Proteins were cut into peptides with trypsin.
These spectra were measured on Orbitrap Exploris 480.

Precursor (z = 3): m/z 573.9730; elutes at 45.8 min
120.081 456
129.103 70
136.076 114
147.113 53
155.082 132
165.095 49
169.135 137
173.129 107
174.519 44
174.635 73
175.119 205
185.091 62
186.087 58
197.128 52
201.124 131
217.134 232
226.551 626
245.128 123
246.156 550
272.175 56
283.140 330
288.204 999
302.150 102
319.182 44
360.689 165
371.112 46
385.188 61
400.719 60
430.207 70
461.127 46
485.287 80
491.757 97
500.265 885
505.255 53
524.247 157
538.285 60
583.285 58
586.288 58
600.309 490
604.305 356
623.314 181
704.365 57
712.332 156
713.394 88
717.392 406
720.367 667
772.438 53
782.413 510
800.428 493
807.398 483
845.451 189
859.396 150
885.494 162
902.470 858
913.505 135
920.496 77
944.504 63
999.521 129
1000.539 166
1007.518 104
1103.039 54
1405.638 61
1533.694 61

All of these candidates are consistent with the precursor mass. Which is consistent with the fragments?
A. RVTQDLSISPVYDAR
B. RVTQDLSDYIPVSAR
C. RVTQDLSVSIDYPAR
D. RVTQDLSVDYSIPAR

A. Matched b and y ions per candidate: 17 for A, 10 for B, 10 for C and 10 for D.

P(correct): 99%
Peak assignments: 120.08 (b2-NH3^2) | 136.08 (immonium Y) | 169.14 (PV-CO internal) | 173.13 (VT-CO internal) | 175.12 (y1) | 185.09 (SP internal) | 197.13 (PV internal) | 201.12 (VT internal) | 246.16 (y2) | 360.69 (y6^2) | 400.72 (b7^2) | 485.29 (b4) | 524.25 (y4) | 583.29 (b5-NH3) | 600.31 (b5) | 623.31 (y5) | 713.39 (b6) | 720.37 (y6) | 782.41 (y14^2) | 800.43 (b7) | 807.40 (y7) | 902.47 (y8-H2O) | 913.51 (b8) | 920.50 (y8) | 1000.54 (b9) | 1007.52 (y9)
Apparently also in the isolation window: FPGQLNSDLR/2 at m/z 573.80, with 245.13 (b2) | 288.20 (y2) | 302.15 (b3) | 430.21 (b4) | 604.31 (y5) | 717.39 (y6) | 845.45 (y7) | 859.40 (b8) | 999.52 (y9)